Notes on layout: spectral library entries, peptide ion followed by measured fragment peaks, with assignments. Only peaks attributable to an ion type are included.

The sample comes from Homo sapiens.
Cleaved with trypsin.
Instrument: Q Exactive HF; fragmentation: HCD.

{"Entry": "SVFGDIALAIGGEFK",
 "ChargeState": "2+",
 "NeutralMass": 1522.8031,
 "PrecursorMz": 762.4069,
 "Mz": [120.081, 129.102, 130.086, 147.112, 159.112, 185.128, 187.107, 205.097, 286.140, 294.181, 300.154, 320.123, 334.175, 357.177, 391.159, 405.211, 433.207, 480.244, 488.214, 506.223, 537.266, 650.347, 721.385, 834.470, 905.504, 1018.591, 1133.616, 1190.637, 1337.710, 1338.716],
 "intensity": [72, 10, 5, 8, 100, 7, 38, 14, 5, 15, 5, 54, 6, 10, 7, 16, 5, 13, 10, 5, 46, 23, 43, 36, 47, 14, 9, 25, 15, 18],
 "label": ["imm. F", "y_1-H2O", "y_1-NH3", "y_1", "a_2", "internal-IA", "b_2", "internal-FG", "internal-GDI", "y_2", "internal-DIA", "internal-FGD", "b_3", "internal-GDIA", "internal-GGEF", "y_3-H2O", "internal-FGDI", "y_4", "b_5-H2O", "b_5", "y_5", "y_6", "y_7", "y_8", "y_9", "y_10", "y_11", "y_12", "y_13", "y_13 iso1"]}
Confidence in the match: high, 99%